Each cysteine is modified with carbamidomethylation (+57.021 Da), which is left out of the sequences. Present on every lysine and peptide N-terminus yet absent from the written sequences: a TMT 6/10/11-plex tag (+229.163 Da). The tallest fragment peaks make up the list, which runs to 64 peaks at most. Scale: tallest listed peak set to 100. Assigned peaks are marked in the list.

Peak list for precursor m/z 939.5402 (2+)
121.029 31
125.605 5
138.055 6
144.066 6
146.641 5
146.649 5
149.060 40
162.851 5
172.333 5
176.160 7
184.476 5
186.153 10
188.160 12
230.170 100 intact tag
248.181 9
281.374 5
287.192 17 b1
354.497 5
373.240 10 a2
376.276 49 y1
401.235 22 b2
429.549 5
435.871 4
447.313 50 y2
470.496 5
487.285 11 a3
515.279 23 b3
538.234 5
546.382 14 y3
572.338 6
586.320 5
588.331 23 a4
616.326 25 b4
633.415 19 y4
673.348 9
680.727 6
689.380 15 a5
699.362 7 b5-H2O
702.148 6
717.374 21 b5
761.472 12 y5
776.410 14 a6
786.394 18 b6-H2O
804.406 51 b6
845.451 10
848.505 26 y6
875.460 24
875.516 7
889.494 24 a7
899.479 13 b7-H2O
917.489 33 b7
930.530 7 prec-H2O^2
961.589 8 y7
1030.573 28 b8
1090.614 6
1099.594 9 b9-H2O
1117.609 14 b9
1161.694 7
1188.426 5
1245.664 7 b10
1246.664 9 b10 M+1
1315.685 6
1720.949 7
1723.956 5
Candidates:
#1 GNNTTSLLSQSVAK (0.99)
Mods: only the fixed ones | Chemical formula: C74[13C]8H142N20[15N]2O27 | Precursor error: +1.8 ppm | Intensity explained: 70% | Cleavages seen: 13 of 13 | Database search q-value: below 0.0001 | From protein: Cytochrome b-c1 complex subunit 2, mitochondrial (Uqcrc2, Q9DB77) | Location: 302-315 | Precursor neutral mass: 1877.066 Da | Order taken from the database: none

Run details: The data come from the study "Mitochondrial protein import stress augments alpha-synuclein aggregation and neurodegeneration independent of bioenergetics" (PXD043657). The analysed material came from Mus musculus. Recorded for this sample: material: spinal cord, Triton X-100 insoluble fraction; extract: 0.5% Triton X-100 insoluble fraction. The digestion used trypsin. Data were collected on Orbitrap Fusion Lumos.